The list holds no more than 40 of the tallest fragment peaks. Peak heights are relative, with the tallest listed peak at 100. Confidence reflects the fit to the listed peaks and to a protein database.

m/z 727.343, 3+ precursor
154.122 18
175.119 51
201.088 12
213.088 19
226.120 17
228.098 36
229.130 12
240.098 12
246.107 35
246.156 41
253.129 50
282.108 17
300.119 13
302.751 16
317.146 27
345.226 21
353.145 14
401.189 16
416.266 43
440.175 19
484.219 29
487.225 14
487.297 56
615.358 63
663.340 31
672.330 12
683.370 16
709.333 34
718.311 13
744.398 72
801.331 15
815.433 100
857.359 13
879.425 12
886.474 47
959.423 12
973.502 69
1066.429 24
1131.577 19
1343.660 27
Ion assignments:
175.119: y(1) +R
246.156: y(2) +A
345.226: y(3) +V
416.266: y(4) +A
487.297: y(5) +A
615.358: y(6) +Q
744.398: y(7) +E
815.433: y(8) +A
886.474: y(9) +A
973.502: y(10) +S
1131.577: y(12) +SA
1343.660: y(14) +PD
672.330: y(14)^2
246.107: b(3) +SSA
317.146: b(4) +A
229.130: y(2)-17
228.098: b(3)-18
718.311: b(9)-18
201.088: internal-AE
213.088: internal-PD
282.108: internal-PDS-18
300.119: internal-PDS
Likeliest peptide: SSAASTSGSTPDSASAAEQAAVAR
Conf.: confident, 99%
Alternative assignments: n/a
Matched intensity: 69%
Bond coverage: 14 of 23
Source protein: Helicase-associated domain-containing protein (CHLRE_16g650350v5, A8J9I2)
Residues: 268-291
Taxon: Chlamydomonas reinhardtii
Precursor neutral mass: 2179.007 Da
Order taken from the database: S1-A3, S5-T10, P11-D12, S13-A14

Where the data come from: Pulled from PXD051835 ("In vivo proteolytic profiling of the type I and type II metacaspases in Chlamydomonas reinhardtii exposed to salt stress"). The sample derives from Chlamydomonas reinhardtii. Experimental condition: material: cells; extract: N-terminal peptides enriched by strong cation exchange; mix: wild type (light label) and metacaspase mutant (heavy label). enzyme=trypsin. MS instrument: Q Exactive HF | fragmentation: HCD.